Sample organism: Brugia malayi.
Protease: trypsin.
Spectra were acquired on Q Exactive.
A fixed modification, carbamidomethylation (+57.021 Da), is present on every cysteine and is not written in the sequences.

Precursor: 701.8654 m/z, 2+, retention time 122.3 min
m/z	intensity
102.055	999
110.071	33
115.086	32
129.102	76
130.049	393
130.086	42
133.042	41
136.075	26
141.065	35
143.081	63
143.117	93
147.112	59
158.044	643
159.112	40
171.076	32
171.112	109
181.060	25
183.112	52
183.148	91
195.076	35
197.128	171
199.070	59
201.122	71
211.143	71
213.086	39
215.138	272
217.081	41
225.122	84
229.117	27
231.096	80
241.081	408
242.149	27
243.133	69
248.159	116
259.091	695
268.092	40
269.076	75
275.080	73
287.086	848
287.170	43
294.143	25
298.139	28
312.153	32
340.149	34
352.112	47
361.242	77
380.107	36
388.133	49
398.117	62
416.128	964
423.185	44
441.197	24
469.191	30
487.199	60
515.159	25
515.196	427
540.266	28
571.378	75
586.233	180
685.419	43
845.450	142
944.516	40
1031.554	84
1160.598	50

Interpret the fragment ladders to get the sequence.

The precursor appears at m/z 701.8654 with charge 2+; its neutral mass is 1401.716 Da.

The y-ion series, read from the C-terminus, with a start of 19.018 (water plus a proton):
y1 147.112: +128.094 = K
y2 248.159: +101.047 = T
y3 361.242: +113.083 = L/I
y5 571.378: +210.136 = a gap that fits L/I + P (order open)
y6 685.419: +114.041 = N
y7 845.450: +160.031 = C(+57.02)
y8 944.516: +99.066 = V
y9 1031.554: +87.038 = S
y10 1160.598: +129.044 = E
From: last y ion; to: whole peptide (MH+); difference: 242.13 = a gap that fits E + L/I, or K + N (order open)

So far the sequence reads <242.13>ESVCN<210.136>LTK, with masses in place of the unread parts. Read L as L or I.

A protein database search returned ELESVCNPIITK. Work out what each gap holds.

EL weighs 242.127, for the gap of 242.13.
PI weighs 210.137, for the gap of 210.136.
Peptide mass: 1401.717 Da (calculated).

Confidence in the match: 99%
Marked peaks: a1 = 102.055, a2 = 215.138, y7 = 845.450, y2 = 248.159, y9 = 1031.554, b2-H2O = 225.122, y3 = 361.242, y1-H2O = 129.102, y5 = 571.378, b2 = 243.133, y1 = 147.112, y10 = 1160.598, y6 = 685.419, y1-NH3 = 130.086, immonium C(cam) = 133.042, y8 = 944.516, b5-H2O = 540.266, b4-H2O = 441.197